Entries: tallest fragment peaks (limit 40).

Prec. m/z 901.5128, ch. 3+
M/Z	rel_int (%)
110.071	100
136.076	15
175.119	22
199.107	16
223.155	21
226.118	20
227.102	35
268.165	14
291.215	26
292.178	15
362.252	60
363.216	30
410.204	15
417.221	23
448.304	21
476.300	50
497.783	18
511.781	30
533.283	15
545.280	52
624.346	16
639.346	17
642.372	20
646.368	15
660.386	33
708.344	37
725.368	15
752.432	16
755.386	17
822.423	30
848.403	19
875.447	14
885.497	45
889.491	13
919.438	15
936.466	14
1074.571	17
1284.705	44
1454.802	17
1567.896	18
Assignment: [iTRAQ4plex]-FALPSPQHILGLPIGQHIYLSTR
Probability correct: 0.99
Modifications: an iTRAQ 4-plex tag on the N-terminus; Molecular formula: C124[13C]3H200N33[15N]O31; Calculated monoisotopic mass: 2701.5190 Da; Matched intensity: 58%; Species: Mus musculus
Fragment matches:
110.071,imm(H)
136.076,imm(Y)
175.119,y_1
226.118,internal-PQ
268.165,internal-GLP
292.178,b_1
363.216,b_2
410.204,internal-PSPQ
448.304,a_3
476.300,b_3
511.781,b_8²⁺
533.283,internal-PIGQH
639.346,y_5
642.372,b_5-H2O
646.368,internal-PQHILG
660.386,b_5
752.432,y_6
885.497,b_7
889.491,y_7
1074.571,y_9
1284.705,y_11
1454.802,y_13
1567.896,y_14

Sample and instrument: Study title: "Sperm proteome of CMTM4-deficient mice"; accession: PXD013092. The material is from Mus musculus. Recorded for this sample: material: sperm; itraq mix: Cmtm4 knockout and wild type. enzyme=trypsin. The experiment used Q Exactive as its mass spectrometer.